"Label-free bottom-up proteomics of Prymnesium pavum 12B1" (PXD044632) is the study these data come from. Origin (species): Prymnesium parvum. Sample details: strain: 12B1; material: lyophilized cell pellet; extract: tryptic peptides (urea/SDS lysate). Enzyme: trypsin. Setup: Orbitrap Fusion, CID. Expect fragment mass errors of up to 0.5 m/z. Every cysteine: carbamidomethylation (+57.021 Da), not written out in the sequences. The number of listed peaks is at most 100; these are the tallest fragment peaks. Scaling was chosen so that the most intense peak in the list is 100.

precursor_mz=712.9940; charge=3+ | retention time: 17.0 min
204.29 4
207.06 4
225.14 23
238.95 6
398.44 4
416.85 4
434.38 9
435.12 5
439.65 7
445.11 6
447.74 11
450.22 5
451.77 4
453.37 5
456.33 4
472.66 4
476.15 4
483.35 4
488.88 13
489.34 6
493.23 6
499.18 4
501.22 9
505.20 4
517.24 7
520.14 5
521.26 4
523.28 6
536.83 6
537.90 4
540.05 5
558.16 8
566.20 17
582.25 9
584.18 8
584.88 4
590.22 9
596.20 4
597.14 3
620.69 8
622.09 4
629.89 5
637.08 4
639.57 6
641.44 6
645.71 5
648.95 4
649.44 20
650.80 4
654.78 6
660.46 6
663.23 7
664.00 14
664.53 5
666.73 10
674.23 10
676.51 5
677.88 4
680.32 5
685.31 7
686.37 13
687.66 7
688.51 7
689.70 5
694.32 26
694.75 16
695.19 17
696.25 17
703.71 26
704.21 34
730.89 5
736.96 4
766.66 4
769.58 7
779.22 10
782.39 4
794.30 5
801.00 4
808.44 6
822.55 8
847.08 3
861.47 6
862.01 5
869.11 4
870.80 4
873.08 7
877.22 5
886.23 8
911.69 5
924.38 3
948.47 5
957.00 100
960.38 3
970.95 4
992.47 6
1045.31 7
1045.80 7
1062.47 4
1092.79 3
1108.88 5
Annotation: {"225.14": "b2", "501.22": "y5-H2O", "674.23": "y14++", "948.47": "y9", "957.00": "y21++"}
Peptide: SHPAPASAASSGAPADDKGDEAK, 90%
PTMs: none
Molecular formula: C87H137N27O36
Error: -5.5 ppm
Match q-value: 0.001
Species: Prymnesium parvum
Measured neutral mass: 2135.960 Da
Residues whose order the peaks leave open: S1-H2, P3-A9, S10-P14, A15-K23